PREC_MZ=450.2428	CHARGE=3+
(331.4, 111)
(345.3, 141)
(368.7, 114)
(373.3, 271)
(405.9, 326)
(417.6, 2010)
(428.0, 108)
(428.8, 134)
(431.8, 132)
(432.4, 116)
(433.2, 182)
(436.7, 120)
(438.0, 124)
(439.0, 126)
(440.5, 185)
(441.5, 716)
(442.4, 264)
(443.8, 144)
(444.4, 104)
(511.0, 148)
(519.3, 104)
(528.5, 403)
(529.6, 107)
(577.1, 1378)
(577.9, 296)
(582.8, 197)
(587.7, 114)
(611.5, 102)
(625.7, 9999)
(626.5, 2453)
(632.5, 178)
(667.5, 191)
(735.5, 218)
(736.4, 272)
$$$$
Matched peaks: y10²⁺ = 625.7; y10³⁺ = 417.6; y9²⁺ = 577.1; y3-H2O = 373.3
Hits:
  VPDEIKEFFPK (fairly confident)
PTMs: none; Formula: C65H97N13O18; Calculated monoisotopic mass: 1347.7075 Da; Precursor neutral mass: 1347.707 Da

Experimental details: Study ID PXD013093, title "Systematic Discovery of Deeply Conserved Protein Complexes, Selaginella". This one is from Selaginella moellendorffii. Conditions of this sample: run type: fraction series; material: green tissue; extract: native protein extract, size exclusion chromatography; fraction: SEC fraction 26. The proteins underwent trypsin digestion. The instrument was Orbitrap Fusion Lumos. Fragment tolerance: 0.5 m/z.